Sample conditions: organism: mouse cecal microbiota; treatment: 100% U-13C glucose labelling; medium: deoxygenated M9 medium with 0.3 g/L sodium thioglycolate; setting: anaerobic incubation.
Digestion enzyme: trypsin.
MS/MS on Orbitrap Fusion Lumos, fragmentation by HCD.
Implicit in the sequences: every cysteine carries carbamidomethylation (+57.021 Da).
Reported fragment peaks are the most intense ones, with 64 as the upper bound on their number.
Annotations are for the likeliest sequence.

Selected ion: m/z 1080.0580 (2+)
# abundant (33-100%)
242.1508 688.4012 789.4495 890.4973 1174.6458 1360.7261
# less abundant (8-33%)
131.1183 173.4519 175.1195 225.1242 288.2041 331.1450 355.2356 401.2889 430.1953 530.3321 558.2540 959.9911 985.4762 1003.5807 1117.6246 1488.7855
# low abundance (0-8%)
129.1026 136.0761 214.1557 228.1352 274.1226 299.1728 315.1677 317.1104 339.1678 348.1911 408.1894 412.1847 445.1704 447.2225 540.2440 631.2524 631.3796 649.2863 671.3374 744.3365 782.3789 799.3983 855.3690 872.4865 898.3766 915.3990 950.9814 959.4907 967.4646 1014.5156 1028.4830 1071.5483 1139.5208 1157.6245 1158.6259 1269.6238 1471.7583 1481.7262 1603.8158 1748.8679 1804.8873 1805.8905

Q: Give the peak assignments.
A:
175.1195 y1 +R
288.2041 y2 +I
401.2889 y3 +L
530.3321 y4 +E
631.3796 y5 +T
688.4012 y6 +G
789.4495 y7 +T
890.4973 y8 +T
1003.5807 y9 +I
1117.6246 y10 +N
1174.6458 y11 +G
1360.7261 y12 +W
1488.7855 y13 +Q
1603.8158 y14 +D
1804.8873 y17 +GGS
959.4907 y18^2 +L
242.1508 b2 +LQ
355.2356 b3 +L
671.3374 b7
799.3983 b8 +Q
985.4762 b9 +W
1269.6238 b12 +GNI
872.4865 y8-18
1157.6245 y11-17
1471.7583 y13-17
950.9814 y18-17^2
1014.5156 y19-18^2
225.1242 b2-17
967.4646 b9-18
1139.5208 b11-17
214.1557 a2
1071.5483 p-17^2
228.1352 int. NI
299.1728 int. QLG
315.1677 int. LGGS
317.1104 int. GGSD
959.9911 y18^2+i
1158.6259 y11-17+i
1805.8905 y17+i

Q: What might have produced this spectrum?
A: LQLGGSDQWGNITTGTELIR
Probability: 99%
Could also be: none close

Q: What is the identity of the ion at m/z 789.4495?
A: m/z 789.4495, ion y7, the last 7 residues (TGTELIR), charge 1+.

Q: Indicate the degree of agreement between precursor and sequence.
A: The mass error is -0.2 ppm, as the calculated m/z is 1080.0582.

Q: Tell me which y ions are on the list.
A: y1, y2, y3, y4, y5, y6, y7, y8, y9, y10, y11, y12, y13, y14, y17 and y18.